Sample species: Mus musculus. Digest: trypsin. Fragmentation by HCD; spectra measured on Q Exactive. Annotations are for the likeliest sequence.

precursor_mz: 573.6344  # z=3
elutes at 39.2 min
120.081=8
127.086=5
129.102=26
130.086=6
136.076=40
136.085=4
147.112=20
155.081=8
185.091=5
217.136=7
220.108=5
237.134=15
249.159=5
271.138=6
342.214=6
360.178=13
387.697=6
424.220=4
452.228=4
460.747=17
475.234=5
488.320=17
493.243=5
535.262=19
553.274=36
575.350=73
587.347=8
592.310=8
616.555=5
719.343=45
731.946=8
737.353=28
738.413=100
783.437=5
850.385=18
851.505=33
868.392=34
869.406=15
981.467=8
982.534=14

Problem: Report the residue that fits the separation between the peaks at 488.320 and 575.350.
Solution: Taking the difference yields 87.030, in agreement with serine (S), residue mass 87.032.

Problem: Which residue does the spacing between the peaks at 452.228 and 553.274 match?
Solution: The two peaks differ by 101.046; this matches threonine (T), residue mass 101.048.

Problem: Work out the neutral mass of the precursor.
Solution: In daltons, 1717.881, from (m/z − 1.00728) × 3.

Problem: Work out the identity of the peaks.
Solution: 147.112: y1, 488.320: y3, 575.350: y4, 738.413: y5, 851.505: y6, 982.534: y7, 237.134: b2, 452.228: b5, 553.274: b6, 737.353: b8, 868.392: b9, 981.467: b10, 129.102: y1-H2O, 130.086: y1-NH3, 535.262: b6-H2O, 719.343: b8-H2O, 360.178: b8-H2O^2+, 850.385: b9-H2O, 185.091: int PS, 342.214: int K[+114.0429]V, 493.243: int YSK[+114.0429], 592.310: int YSK[+114.0429]V, 136.076: immonium Y

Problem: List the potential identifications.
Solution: VHGGTTPSMIYSK[+114.0429]VK
Certainty: 99%

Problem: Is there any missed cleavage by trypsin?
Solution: There are none.

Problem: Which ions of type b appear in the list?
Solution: b2, b5, b6, b8, b9 and b10.

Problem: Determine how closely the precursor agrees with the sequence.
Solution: The theoretical m/z is 573.6347, which gives an error of -0.4 ppm.

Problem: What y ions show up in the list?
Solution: y1, y3, y4, y5, y6 and y7.